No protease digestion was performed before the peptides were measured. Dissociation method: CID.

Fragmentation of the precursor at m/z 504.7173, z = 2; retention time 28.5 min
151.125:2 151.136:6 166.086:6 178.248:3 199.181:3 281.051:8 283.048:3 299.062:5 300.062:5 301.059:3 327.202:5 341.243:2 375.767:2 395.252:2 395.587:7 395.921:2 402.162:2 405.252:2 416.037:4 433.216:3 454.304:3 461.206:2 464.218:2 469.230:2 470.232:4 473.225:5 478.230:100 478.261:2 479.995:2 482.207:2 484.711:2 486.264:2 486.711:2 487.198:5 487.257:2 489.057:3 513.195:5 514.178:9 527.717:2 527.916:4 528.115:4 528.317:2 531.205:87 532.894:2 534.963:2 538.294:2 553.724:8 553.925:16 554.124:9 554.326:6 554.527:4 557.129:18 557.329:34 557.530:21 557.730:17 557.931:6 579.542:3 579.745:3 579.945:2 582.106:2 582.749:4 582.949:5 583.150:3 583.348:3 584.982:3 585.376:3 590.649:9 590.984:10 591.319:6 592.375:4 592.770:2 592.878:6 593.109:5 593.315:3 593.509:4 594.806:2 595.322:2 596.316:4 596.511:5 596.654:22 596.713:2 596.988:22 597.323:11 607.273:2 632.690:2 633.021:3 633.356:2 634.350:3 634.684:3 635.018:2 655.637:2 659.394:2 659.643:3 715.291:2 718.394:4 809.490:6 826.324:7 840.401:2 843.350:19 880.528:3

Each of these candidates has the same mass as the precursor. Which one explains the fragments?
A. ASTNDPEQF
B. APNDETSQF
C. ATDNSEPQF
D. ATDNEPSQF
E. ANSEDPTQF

D (ATDNEPSQF). Count the b and y ions that match: 3 for A, 3 for B, 5 for C, 7 for D and 5 for E.

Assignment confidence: very strong
Peaks accounted for:
y4	478.230
b5	531.205
b8	843.350
b5-NH3	514.178
b8-NH3	826.324
y1	166.086
b5-H2O	513.195
b4	402.162
y5	607.273
b7	715.291
y4-NH3	461.206